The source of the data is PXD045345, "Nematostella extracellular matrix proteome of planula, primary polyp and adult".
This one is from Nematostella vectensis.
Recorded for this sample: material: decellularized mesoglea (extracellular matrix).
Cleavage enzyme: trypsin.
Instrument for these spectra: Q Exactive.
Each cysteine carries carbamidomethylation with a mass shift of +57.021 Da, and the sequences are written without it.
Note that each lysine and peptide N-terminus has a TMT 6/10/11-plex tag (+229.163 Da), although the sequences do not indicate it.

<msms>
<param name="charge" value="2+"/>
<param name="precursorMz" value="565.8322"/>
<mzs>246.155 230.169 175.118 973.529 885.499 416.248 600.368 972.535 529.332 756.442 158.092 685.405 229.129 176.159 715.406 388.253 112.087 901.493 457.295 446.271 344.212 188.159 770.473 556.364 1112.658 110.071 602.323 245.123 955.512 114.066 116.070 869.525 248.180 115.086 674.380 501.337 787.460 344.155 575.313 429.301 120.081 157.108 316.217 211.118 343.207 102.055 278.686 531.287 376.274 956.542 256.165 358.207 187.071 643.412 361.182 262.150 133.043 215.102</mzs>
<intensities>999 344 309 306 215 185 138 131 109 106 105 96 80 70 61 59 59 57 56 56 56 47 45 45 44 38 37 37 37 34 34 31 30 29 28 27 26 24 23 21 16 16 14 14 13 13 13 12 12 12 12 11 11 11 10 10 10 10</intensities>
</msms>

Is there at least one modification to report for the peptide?
None.

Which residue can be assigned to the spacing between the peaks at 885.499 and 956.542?
The gap amounts to 71.043; the matching residue is alanine (A) at residue mass 71.037.

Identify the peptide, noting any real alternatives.
WIAAVDAR, secure

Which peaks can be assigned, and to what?
175.118 is y1+, 246.155 is y2+, 361.182 is y3+, 531.287 is y5+, 602.323 is y6+, 715.406 is y7+, 358.207 is y7++, 416.248 is b1+, 529.332 is b2+, 600.368 is b3+, 770.473 is b5+, 885.499 is b6+, 956.542 is b7+, 157.108 is y1-H2O+, 158.092 is y1-NH3+, 229.129 is y2-NH3+, 344.155 is y3-NH3+, 388.253 is a1+, 501.337 is a2+, 187.071 is int DA, 215.102 is int VD, 256.165 is int IAA, 112.087 is R-NH3 immonium, 230.169 is intact tag